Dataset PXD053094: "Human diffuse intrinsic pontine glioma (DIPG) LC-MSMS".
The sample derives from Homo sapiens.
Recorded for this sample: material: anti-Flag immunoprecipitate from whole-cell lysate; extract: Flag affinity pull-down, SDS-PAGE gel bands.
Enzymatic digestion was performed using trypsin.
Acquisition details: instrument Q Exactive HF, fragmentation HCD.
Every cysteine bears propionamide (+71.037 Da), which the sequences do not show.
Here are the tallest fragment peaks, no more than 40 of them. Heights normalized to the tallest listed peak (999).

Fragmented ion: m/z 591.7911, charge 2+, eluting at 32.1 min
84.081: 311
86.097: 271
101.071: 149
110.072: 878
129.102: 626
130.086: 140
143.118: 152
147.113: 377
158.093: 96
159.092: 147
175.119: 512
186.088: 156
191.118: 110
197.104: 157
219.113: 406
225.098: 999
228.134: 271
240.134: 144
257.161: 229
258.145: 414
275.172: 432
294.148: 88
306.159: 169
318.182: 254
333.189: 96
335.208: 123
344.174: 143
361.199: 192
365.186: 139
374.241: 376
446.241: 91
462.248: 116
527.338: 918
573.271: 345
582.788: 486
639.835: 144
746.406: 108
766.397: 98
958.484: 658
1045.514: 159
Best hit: HSPDTAEGLQK (low); alternatively HSPDTAEGQLK (very low)
Two adjacent residues could be the other way round.
Ion assignments for the first candidate:
| m/z | ion |
|---|---|
| 84.081 | imm(K-NH3) |
| 86.097 | imm(L/I) |
| 101.071 | imm(Q) |
| 110.072 | imm(H) |
| 129.102 | y1-H2O |
| 130.086 | y1-NH3 |
| 147.113 | y1 |
| 197.104 | a2 |
| 225.098 | b2 |
| 257.161 | y2-H2O |
| 258.145 | y2-NH3 |
| 275.172 | y2 |
| 582.788 | p-H2O^2 |
| 746.406 | y7 |
| 958.484 | y9 |
| 1045.514 | y10 |